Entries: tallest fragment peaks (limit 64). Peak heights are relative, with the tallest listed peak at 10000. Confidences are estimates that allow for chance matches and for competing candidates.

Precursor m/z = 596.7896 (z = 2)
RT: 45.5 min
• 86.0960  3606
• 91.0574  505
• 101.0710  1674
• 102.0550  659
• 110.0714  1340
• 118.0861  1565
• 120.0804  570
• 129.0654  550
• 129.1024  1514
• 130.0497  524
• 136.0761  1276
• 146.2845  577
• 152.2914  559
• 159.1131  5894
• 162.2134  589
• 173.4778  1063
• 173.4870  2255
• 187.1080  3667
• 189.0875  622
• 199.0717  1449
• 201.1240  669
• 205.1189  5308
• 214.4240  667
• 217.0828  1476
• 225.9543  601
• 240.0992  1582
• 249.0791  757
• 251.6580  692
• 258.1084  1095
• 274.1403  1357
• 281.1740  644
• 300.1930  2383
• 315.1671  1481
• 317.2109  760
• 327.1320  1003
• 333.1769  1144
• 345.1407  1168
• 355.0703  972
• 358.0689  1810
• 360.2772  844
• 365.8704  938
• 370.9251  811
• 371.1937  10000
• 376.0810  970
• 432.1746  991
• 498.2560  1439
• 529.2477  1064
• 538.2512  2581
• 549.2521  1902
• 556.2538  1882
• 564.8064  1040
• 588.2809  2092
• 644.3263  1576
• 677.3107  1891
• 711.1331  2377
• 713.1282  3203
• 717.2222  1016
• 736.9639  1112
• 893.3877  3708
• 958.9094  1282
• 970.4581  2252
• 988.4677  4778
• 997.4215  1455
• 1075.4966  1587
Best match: SVISEQSEQSV
Certainty: almost certain
Could also be: none
Modifications: none | Explained intensity: 54% | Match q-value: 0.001 | Protein: Protein SON (SON, P18583) | Position in protein: 220-230
Assignments: a_2 = 159.11; y_2 = 205.12; b_9 = 988.47; y_8 = 893.39; b_2 = 187.11; immonium L/I = 86.10; b_3 = 300.19; b_9-H2O = 970.46; precursor-NH3²⁺ = 588.28; y_5 = 549.25; y_6 = 677.31; immonium Q = 101.07; b_10 = 1075.50; internal EQ-H2O = 240.10; b_6 = 644.33; y_1 = 118.09; y_3-H2O = 315.17; internal SE = 217.08; internal SE-H2O = 199.07; b_5-H2O = 498.26; internal SEQ = 345.14; y_3 = 333.18; internal EQ = 258.11; internal SEQ-H2O = 327.13; internal SEQS = 432.17; internal IS = 201.12; immonium E = 102.06; internal SE-CO = 189.09

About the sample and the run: Sample from Homo sapiens. The study characterises the HLA class I immunopeptidome of an Ewing sarcoma cell line expressing HLA-A*02:01 to find presented epitopes of the tumour-associated antigen LOXHD1. Cells were analysed before and after interferon gamma exposure, and the eluted peptides were fractionated into pools before LC-MS. The sample: run type: fraction series; strain: SK-N-MC expressing HLA-A*02:01; material: cells; health: Ewing sarcoma; treatment: untreated; extract: HLA class I peptides (bb7.2 immunoprecipitation); fraction: 2. The samples were not digested with a protease. MS/MS acquired on Orbitrap Fusion.